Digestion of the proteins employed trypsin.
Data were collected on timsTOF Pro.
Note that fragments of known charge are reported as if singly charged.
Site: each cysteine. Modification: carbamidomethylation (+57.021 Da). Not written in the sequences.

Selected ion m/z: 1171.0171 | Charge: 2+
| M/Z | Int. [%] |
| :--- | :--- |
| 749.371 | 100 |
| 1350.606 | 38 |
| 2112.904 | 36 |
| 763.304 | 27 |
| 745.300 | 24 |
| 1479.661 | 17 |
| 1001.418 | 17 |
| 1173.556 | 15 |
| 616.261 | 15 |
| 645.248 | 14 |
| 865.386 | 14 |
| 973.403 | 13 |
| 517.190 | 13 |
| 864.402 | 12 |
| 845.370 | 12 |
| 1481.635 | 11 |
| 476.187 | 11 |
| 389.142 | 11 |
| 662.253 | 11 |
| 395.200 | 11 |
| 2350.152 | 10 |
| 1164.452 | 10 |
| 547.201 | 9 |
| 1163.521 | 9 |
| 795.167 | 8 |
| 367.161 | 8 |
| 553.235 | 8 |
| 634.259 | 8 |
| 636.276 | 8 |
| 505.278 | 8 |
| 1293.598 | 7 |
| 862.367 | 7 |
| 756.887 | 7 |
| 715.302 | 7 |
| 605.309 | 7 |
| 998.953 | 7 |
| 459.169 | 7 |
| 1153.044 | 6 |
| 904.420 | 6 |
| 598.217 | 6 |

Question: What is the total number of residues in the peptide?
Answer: Peptide length = 20 residues.

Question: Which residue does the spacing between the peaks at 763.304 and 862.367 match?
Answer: Observed 99.063, residue mass 99.068, matched to valine (V).

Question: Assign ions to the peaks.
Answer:
- y3+, 395.200
- y6+, 749.371
- y7+, 864.402
- y11+, 1293.598
- y12+, 1350.606
- y13+, 1479.661
- y18+, 2112.904
- b3+, 389.142
- b4+, 476.187
- b5+, 662.253
- b6+, 763.304
- b7+, 862.367
- b6-H2O+, 745.300
- b8-H2O+, 973.403

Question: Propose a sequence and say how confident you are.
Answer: EVCSWTVEGDVNTDPWAGYR
ID confidence: 0.99

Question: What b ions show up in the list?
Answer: b3, b4, b5, b6 and b7.

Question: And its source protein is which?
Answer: Methionine aminopeptidase 1 (Metap1, Q8BP48), residues 63 to 82.

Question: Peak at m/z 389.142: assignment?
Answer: The peak at m/z 389.142 is assigned to b3+, which represents the first 3 residues (EVC), charge 1+.

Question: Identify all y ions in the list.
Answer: y3, y6, y7, y11, y12, y13 and y18.